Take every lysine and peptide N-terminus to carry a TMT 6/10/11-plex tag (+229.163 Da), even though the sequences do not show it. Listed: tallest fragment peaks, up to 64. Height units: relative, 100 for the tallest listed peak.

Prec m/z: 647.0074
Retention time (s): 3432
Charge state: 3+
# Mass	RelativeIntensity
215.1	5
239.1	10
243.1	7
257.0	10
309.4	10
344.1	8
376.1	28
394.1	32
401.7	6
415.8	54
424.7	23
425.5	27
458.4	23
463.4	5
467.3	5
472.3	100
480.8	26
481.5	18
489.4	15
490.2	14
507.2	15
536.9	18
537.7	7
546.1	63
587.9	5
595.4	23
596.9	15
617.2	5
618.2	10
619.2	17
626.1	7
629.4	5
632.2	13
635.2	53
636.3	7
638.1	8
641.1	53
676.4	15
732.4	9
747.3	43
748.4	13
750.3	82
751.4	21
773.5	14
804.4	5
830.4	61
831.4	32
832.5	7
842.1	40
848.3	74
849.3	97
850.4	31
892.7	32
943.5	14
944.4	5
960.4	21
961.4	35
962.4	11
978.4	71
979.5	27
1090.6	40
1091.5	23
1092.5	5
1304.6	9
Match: FLEGATIEVDQIHTH
Confidence: confident
Mods: only the fixed ones
Theoretical neutral mass: 1938.0050 Da
Explained intensity: 83%
Species: Homo sapiens
Neutral mass: 1938.000 Da
Cleavage: one end was not made by the enzyme
Marked peaks: 239.1 y2-H2O, 257.0 y2, 376.1 y3-H2O or y6++, 394.1 y3, 425.5 y7++, 472.3 b7-H2O++ or b2-H2O, 481.5 b7++, 507.2 y4, 536.9 b8-H2O++, 546.1 y9++ or b8++, 587.9 y10-H2O++, 595.4 b9++, 596.9 y10++, 617.2 y5-H2O, 618.2 y5-NH3, 619.2 b3, 632.2 y11++, 635.2 y5, 636.3 y5 iso1, 641.1 parent-H2O+++, 676.4 b4, 732.4 y6-H2O, 747.3 b5, 748.4 b5 iso1, 750.3 y6, 751.4 y6 iso1, 773.5 b12++, 830.4 b6-H2O, 831.4 b6-H2O iso1, 842.1 b13++, 848.3 b6, 849.3 y7, 850.4 y7 iso1, 892.7 b14++, 943.5 b7-H2O, 944.4 b7-H2O iso1, 960.4 y8-H2O, 961.4 b7, 962.4 b7 iso1, 978.4 y8, 979.5 y8 iso1, 1090.6 b8, 1304.6 b10

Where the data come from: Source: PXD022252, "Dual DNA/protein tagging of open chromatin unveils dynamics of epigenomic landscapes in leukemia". Sampled organism(s): Homo sapiens. Recorded for this sample: material: nuclear lysate; extract: streptavidin enrichment of biotin-tagged chromatin proteins. Digestion enzyme: trypsin. Spectra were recorded on LTQ Orbitrap using CID fragmentation. Expect fragment mass errors of up to 0.5 m/z.